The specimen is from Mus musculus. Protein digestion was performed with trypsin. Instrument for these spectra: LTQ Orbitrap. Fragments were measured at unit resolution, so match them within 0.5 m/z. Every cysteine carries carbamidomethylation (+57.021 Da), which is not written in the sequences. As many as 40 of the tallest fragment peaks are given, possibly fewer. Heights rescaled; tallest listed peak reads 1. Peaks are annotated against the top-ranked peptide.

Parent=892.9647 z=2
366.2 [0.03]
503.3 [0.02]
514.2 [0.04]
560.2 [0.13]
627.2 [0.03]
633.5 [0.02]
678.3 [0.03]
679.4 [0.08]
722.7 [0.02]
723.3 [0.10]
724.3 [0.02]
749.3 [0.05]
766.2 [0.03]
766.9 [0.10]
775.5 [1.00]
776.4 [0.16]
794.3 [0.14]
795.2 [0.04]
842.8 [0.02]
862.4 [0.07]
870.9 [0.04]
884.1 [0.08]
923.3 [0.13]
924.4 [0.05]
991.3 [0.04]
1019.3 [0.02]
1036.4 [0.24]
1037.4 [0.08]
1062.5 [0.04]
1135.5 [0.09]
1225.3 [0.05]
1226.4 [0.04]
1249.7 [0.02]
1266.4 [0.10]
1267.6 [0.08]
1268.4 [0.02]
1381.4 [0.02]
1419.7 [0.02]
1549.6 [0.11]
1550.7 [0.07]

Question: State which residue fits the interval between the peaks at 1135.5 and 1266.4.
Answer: The two peaks differ by 130.9; this matches methionine (M), residue mass 131.0.

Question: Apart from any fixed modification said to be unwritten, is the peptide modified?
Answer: Yes; a heavy SILAC label on K2 and a heavy SILAC label on R16.

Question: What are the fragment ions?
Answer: 366.2 = y3 +GQR[Label:13C(6)] | 503.3 = y4 +H | 560.2 = y5 +G | 723.3 = y6 +Y | 794.3 = y7 +A | 923.3 = y8 +E | 1036.4 = y9 +I | 1135.5 = y10 +V | 1266.4 = y11 +M | 1381.4 = y12 +D | 1549.6 = y14 +PA | 775.5 = y14++ | 749.3 = b7 | 862.4 = b8 +I | 991.3 = b9 +E | 1062.5 = b10 +A | 1419.7 = b13 +YGH | 884.1 = precursor-H2O++ | 724.3 = y6 isotope | 795.2 = y7 isotope | 924.4 = y8 isotope | 1037.4 = y9 isotope | 1267.6 = y11 isotope | 1550.7 = y14 isotope

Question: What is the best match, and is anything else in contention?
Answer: TK[Label:13C(6)]PADMVIEAYGHGQR[Label:13C(6)] (99%)

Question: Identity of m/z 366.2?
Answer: At m/z 366.2 the ion is y3, which denotes the last 3 residues (GQR), charge 1+.

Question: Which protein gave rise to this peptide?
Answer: Pyridoxal phosphate homeostasis protein (Plpbp, Q9Z2Y8), residues 48 to 63.